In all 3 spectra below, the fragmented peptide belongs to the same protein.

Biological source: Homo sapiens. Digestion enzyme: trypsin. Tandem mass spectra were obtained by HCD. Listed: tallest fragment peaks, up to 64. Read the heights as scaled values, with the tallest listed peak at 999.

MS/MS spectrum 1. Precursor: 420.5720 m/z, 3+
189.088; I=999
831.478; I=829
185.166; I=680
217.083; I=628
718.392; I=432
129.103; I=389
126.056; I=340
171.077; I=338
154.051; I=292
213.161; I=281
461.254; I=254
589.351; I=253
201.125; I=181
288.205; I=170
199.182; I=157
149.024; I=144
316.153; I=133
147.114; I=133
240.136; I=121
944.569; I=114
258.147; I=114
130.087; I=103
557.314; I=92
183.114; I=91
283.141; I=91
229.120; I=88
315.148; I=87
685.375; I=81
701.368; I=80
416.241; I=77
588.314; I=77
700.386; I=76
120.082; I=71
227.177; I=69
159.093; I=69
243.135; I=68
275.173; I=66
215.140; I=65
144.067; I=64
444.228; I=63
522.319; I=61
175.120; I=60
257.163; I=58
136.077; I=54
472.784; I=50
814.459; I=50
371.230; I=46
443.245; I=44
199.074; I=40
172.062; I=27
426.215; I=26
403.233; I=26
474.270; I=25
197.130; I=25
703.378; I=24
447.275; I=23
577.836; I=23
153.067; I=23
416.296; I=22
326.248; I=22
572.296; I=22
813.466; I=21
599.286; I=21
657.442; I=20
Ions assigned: 129.10 y1-H2O | 130.09 y1-NH3 | 147.11 y1 | 159.09 imm(W) | 185.17 internal-VI-CO | 189.09 a2 | 199.07 b2-H2O | 199.18 internal-IL-CO | 201.13 internal-EV-CO | 213.16 internal-VI | 215.14 internal-LE-CO | 217.08 b2 | 227.18 internal-IL | 229.12 internal-EV | 243.14 internal-LE | 257.16 y2-H2O | 258.15 y2-NH3 | 275.17 y2 | 315.15 internal-WQ | 316.15 b3 | 326.25 internal-VIL | 371.23 internal-LEK | 416.24 y6²⁺ | 443.25 y3-H2O | 444.23 y3-NH3 | 461.25 y3 | 472.78 y7²⁺ | 522.32 y8²⁺ | 557.31 internal-LEKW | 577.84 y9-H2O²⁺ | 589.35 y4 | 700.39 y5-H2O | 701.37 y5-NH3 | 718.39 y5 | 813.47 y6-H2O | 814.46 y6-NH3 | 831.48 y6 | 944.57 y7
ID: SEVILEKWQK (99%)

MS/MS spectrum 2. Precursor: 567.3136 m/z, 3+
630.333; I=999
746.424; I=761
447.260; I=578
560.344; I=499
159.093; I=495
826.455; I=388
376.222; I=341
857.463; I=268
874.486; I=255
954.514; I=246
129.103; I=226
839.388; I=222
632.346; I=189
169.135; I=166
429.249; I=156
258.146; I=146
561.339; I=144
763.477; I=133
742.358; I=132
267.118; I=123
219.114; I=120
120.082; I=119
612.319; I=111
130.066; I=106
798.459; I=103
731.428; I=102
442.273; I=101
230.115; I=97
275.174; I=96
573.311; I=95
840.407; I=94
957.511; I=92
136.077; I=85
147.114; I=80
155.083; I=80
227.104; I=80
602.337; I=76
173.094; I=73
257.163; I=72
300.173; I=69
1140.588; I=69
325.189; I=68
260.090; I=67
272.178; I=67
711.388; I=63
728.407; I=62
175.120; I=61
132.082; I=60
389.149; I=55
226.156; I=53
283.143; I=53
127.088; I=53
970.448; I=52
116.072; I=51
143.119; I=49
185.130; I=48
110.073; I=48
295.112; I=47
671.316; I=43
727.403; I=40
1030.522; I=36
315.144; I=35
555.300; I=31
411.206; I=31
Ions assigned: 127.09 internal-GP-CO | 129.10 y1-H2O | 147.11 y1 | 155.08 internal-GP | 159.09 imm(W) | 173.09 internal-AT | 185.13 internal-IA | 230.12 internal-TQ | 257.16 y2-H2O | 258.15 y2-NH3 | 272.18 internal-WL-CO | 275.17 y2 | 300.17 internal-WL | 325.19 internal-PVQ | 376.22 y3 | 389.15 internal-AEMG | 429.25 y4-H2O | 442.27 b4 | 447.26 y4 | 555.30 b5-H2O | 560.34 y5 | 573.31 b5 | 602.34 a6 | 612.32 b6-H2O | 630.33 b6 | 746.42 y6 | 798.46 a8 | 826.46 b8 | 857.46 y7-NH3 | 874.49 y7 | 954.51 b9 | 1140.59 b10
ID: KIAEMGPVQWLATQK (99%)

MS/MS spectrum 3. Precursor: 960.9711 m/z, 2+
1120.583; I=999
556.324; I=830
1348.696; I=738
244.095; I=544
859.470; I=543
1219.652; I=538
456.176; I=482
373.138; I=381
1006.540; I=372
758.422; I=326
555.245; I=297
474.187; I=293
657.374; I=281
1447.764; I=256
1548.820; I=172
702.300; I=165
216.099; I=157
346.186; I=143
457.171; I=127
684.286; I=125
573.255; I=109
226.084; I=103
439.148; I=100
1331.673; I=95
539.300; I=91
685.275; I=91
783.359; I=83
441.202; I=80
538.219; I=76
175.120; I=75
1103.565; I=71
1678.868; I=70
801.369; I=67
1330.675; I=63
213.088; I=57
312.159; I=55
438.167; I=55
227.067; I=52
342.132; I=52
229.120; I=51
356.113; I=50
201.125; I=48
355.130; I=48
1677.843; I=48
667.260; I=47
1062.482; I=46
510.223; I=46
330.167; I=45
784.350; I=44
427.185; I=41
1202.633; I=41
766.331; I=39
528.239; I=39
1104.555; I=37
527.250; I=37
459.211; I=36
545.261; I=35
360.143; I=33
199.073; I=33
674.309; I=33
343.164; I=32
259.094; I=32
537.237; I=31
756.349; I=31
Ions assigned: 175.12 y1 | 201.13 internal-TV | 216.10 a2 | 226.08 b2-H2O | 227.07 b2-NH3 | 229.12 internal-VE | 244.10 b2 | 259.09 internal-EE | 312.16 internal-ETV-H2O | 330.17 internal-ETV | 342.13 internal-EET-H2O | 343.16 internal-EVN | 346.19 y3 | 355.13 b3-H2O | 356.11 b3-NH3 | 360.14 internal-EET | 373.14 b3 | 456.18 b4-H2O | 459.21 internal-EETV | 474.19 b4 | 539.30 y5-NH3 | 545.26 a5 | 555.25 b5-H2O | 556.32 y5 | 573.26 b5 | 657.37 y6 | 674.31 a6 | 684.29 b6-H2O | 685.28 b6-NH3 | 702.30 b6 | 758.42 y7 | 783.36 b7-H2O | 801.37 b7 | 859.47 y8 | 1006.54 y9 | 1062.48 b9 | 1103.57 y10-NH3 | 1120.58 y10 | 1202.63 y11-NH3 | 1219.65 y11 | 1330.68 y12-H2O | 1331.67 y12-NH3 | 1348.70 y12 | 1447.76 y13 | 1548.82 y14 | 1677.84 y15
ID: NEETVEVNFTTTPLGNR (99%)

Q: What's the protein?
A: Interleukin-17 receptor B (IL17RB, Q9NRM6).

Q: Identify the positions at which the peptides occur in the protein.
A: NEETVEVNFTTTPLGNR (190-206), SEVILEKWQK (361-370), KIAEMGPVQWLATQK (372-386).

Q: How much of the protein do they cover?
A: Covered: 42 of 502 residues = 8%.